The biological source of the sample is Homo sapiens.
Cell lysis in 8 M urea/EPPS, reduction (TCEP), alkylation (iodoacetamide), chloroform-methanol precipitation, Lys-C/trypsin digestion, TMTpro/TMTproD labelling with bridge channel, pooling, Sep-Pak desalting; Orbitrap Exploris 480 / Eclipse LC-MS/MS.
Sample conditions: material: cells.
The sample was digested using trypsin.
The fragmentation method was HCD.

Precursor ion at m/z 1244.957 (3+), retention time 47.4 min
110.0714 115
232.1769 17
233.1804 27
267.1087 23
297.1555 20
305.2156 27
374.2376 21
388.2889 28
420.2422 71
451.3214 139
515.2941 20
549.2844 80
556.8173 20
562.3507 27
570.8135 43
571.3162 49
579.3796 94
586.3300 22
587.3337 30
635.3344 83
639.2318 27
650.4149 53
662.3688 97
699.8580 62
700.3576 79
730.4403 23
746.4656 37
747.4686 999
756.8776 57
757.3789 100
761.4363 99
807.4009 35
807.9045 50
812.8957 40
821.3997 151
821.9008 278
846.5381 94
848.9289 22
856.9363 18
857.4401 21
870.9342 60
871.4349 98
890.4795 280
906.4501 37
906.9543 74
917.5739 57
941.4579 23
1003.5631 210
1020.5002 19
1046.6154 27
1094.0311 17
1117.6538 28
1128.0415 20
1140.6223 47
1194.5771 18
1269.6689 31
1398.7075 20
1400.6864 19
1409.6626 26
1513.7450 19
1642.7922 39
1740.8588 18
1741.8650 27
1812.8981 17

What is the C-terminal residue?
Lysine, written K.

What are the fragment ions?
{"451.3214": "y1 +K(tmtpro)", "579.3796": "y2 +Q", "650.4149": "y3 +A", "747.4686": "y4 +P", "374.2376": "y4^2+", "846.5381": "y5 +V", "917.5739": "y6 +A", "1046.6154": "y7 +E", "1117.6538": "y8 +A", "420.2422": "b1 +(tmtpro)-D", "549.2844": "b2 +E", "662.3688": "b3 +I", "761.4363": "b4 +V", "890.4795": "b5 +E", "1003.5631": "b6 +I", "1140.6223": "b7 +H", "570.8135": "b7^2+", "1269.6689": "b8 +E", "635.3344": "b8^2+", "1398.7075": "b9 +E", "699.8580": "b9^2+", "756.8776": "b10^2+ +N", "821.3997": "b11^2+ +E", "1740.8588": "b12 +V", "870.9342": "b12^2+", "906.4501": "b13^2+ +A", "562.3507": "y2-NH3", "730.4403": "y4-NH3", "515.2941": "y7-NH3^2+", "941.4579": "b14-NH3^2+", "1128.0415": "b18-NH3^2+", "267.1087": "internal HE", "297.1555": "internal PAQ", "110.0714": "H immonium", "305.2156": "cleaved tag", "571.3162": "b7^2+ isotope", "700.3576": "b9^2+ isotope", "757.3789": "b10^2+ isotope", "821.9008": "b11^2+ isotope", "871.4349": "b12^2+ isotope", "906.9543": "b13^2+ isotope", "1741.8650": "b12 isotope"}

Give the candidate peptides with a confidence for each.
(tmtpro)-DEIVEIHEENEVASGTQSGGTEAEAVPAQK(tmtpro)
Probability: 0.99

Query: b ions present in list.
b1, b2, b3, b4, b5, b6, b7, b8, b9, b10, b11, b12 and b13.